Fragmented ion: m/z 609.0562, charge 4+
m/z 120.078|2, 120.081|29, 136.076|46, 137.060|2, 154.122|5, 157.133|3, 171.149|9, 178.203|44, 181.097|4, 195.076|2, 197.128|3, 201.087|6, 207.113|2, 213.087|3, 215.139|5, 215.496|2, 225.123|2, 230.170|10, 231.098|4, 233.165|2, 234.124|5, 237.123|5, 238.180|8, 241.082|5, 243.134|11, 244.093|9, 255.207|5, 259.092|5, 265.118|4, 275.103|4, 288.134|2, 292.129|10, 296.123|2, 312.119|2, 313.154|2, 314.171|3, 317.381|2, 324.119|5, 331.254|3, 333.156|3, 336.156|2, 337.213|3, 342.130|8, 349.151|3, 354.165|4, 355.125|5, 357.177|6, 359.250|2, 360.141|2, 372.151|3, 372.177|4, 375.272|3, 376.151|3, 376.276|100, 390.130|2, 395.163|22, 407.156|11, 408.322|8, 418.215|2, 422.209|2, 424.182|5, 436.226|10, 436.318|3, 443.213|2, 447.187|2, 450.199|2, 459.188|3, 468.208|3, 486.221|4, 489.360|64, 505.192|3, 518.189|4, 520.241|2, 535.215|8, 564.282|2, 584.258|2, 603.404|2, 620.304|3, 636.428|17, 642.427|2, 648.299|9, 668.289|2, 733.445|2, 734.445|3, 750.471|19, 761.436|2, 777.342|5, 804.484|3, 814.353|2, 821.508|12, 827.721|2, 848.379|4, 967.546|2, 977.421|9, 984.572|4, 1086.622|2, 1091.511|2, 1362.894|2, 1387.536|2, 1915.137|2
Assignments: 376.276 [y1 +K(tmt)] | 489.360 [y2 +I] | 636.428 [y3 +F] | 750.471 [y4 +N] | 821.508 [y5 +A] | 984.572 [y6 +Y] | 292.129 [b2 +YQ] | 407.156 [b3 +D] | 535.215 [b4 +Q] | 648.299 [b5 +L] | 777.342 [b6 +E] | 848.379 [b7 +A] | 977.421 [b8 +E] | 359.250 [y1-NH3] | 733.445 [y4-NH3] | 804.484 [y5-NH3] | 967.546 [y6-NH3] | 275.103 [b2-NH3] | 390.130 [b3-NH3] | 518.189 [b4-NH3] | 620.304 [a5] | 201.087 [internal-EA] | 213.087 [internal-ET-H2O] | 215.139 [internal-LE-CO] | 225.123 [internal-LE-H2O] | 231.098 [internal-ET] | 237.123 [internal-TY-CO] | 241.082 [internal-EE-H2O] | 243.134 [internal-LE] | 244.093 [internal-QD] | 259.092 [internal-EE] | 265.118 [internal-TY] | 314.171 [internal-LEA] | 333.156 [internal-ANF] | 336.156 [internal-TYA] | 342.130 [internal-EET-H2O] | 349.151 [internal-YAN] | 354.165 [internal-EIE-H2O] | 357.177 [internal-DQL] | 360.141 [internal-EET] | 372.151 [internal-QDQ] | 372.177 [internal-EIE] | 443.213 [internal-LEAE] | 450.199 [internal-TYAN] | 486.221 [internal-DQLE] | 120.081 [F immonium] | 136.076 [Y immonium] | 230.170 [intact tag]
Possible identities:
1. YQDQLEAEIEETYANFIK(tmt) | 99%
Theoretical neutral mass: 2432.1950 Da; Share of listed intensity explained: 69%; Backbone bonds with an ion: 13 of 17; Protein: Atlastin-2 (Atl2, Q6PA06); Protein positions: 444-461; Taxon: Mus musculus; Neutral mass: 2432.196 Da; Order not shown by the fragments: Y1-Q2, I9-T12

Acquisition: Biological source: Mus musculus. The sample: run type: fraction series; material: liver; genotype: Hlcs floxed; time: 24 h fasted; tmt mix: eGFP-injected control and iCre-injected Hlcs liver knockout; fraction: 18. Enzymatic digestion was performed using trypsin. The instrument in this experiment was Orbitrap Fusion Lumos; ions were fragmented by HCD.